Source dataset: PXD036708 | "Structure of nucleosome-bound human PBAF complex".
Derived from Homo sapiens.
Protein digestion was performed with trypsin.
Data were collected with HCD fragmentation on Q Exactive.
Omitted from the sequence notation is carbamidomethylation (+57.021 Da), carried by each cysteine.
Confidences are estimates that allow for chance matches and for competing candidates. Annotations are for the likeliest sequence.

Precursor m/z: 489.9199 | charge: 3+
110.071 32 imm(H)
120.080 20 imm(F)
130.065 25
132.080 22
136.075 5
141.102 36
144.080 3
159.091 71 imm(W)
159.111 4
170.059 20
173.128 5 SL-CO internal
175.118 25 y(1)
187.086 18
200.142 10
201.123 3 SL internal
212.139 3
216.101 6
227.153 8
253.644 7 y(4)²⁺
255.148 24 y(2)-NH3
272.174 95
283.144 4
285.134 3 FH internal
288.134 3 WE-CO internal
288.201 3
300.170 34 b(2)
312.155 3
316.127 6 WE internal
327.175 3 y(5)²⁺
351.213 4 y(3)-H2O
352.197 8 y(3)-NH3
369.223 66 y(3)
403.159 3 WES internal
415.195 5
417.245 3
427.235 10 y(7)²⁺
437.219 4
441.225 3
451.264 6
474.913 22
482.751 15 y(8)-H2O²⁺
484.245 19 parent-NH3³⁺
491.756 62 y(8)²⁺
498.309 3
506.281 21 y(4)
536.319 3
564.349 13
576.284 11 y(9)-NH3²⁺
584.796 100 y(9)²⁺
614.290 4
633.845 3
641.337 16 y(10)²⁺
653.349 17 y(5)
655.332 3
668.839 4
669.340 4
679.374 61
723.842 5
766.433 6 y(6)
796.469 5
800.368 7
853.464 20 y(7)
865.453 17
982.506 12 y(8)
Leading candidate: WIWESLFHPPR
Assignment confidence: firm, 99%
Competing matches: -
Modifications: none | Monoisotopic mass: 1466.7459 Da | Error: -5.5 ppm | Cleavages seen: 9 of 10 | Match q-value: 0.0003 | From protein: AT-rich interactive domain-containing protein 2 (ARID2, Q68CP9) | Position in protein: 264-274 | Protein's organism: Homo sapiens | Measured neutral mass: 1466.738 Da | Order not shown by the fragments: none